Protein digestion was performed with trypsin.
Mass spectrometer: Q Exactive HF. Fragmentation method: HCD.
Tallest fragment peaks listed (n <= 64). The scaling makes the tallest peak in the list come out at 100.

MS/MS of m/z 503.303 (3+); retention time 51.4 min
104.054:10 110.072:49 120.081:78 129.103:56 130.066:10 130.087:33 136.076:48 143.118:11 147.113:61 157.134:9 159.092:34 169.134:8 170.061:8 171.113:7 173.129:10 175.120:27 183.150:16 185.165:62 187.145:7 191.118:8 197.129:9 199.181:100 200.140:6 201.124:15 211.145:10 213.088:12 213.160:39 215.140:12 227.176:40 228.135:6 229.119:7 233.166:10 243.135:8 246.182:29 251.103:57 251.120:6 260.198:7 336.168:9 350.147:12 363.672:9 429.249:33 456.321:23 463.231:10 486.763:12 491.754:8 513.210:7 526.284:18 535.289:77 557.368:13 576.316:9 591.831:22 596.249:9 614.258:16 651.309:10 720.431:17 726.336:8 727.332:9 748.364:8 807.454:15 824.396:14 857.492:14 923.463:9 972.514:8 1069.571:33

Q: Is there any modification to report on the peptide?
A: The answer is no.

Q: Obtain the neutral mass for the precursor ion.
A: It comes to 1506.887 Da, via (m/z − 1.00728) × 3.

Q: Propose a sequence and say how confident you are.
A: ILVLPDHYTPIVK - firm, 99%

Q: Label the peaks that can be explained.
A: 110.072: H immonium, 129.103: y1-H2O, 130.087: y1-NH3, 136.076: Y immonium, 147.113: y1, 183.150: internal-LP-CO, 185.165: internal-LV-CO, 199.181: a2, 211.145: internal-LP, 213.088: internal-PD, 213.160: internal-LV, 227.176: b2, 246.182: y2, 350.147: internal-PDH, 429.249: y7++, 456.321: y4, 463.231: internal-LPDH, 486.763: y8++, 513.210: internal-PDHY, 526.284: y9-H2O++, 535.289: y9++, 557.368: y5, 591.831: y10++, 614.258: internal-PDHYT, 720.431: y6, 857.492: y7, 972.514: y8, 1069.571: y9